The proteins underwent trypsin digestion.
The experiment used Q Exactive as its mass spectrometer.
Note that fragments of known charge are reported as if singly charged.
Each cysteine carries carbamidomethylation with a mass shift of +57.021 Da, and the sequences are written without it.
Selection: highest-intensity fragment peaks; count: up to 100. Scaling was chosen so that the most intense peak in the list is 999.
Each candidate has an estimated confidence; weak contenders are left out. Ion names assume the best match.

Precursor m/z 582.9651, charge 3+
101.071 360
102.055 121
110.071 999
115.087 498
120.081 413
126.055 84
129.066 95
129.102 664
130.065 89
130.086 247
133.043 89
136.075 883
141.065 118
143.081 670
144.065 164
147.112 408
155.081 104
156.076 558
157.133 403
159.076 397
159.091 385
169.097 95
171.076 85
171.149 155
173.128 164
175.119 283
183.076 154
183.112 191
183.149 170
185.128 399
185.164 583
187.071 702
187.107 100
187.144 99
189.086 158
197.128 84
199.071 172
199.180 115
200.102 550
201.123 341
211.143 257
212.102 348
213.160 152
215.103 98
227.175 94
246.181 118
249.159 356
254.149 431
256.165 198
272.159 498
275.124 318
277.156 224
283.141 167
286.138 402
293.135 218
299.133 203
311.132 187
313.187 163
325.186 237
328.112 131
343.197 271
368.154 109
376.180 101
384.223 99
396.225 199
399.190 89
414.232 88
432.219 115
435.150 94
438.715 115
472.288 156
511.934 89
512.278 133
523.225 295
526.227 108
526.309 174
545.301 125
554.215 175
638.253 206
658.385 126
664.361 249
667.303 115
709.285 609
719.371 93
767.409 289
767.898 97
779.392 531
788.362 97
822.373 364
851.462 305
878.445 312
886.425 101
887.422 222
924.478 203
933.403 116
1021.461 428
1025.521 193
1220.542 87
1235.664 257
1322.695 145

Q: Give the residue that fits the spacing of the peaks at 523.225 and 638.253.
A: Here the gap is 115.028, a match for aspartate (D) with its residue mass of 115.027.

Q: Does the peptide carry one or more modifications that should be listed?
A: No, there is none to report.

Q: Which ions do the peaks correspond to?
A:
110.071	H immonium
143.081	b2
709.285	y6
156.076	y1
115.087	a2
272.159	int ALS
254.149	int ALS-H2O
1021.461	y9
822.373	y7
101.071	Q immonium
275.124	y2-H2O
523.225	y4
343.197	b4
325.186	b4-H2O
293.135	y2
638.253	y5
396.225	b5-H2O
256.165	b3
313.187	int LAQ
102.055	E immonium
933.403	y8-NH3
368.154	int TEH
384.223	int ALAQ
414.232	b5

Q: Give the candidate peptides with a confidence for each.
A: AALSALAQAQIADTEHH (0.99)

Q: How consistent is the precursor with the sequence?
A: The computed m/z is 582.9638; the error is therefore +2.2 ppm.

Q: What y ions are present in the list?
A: y1, y2, y4, y5, y6, y7 and y9.

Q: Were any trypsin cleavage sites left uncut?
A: None were missed.

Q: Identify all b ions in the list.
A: b2, b3, b4 and b5.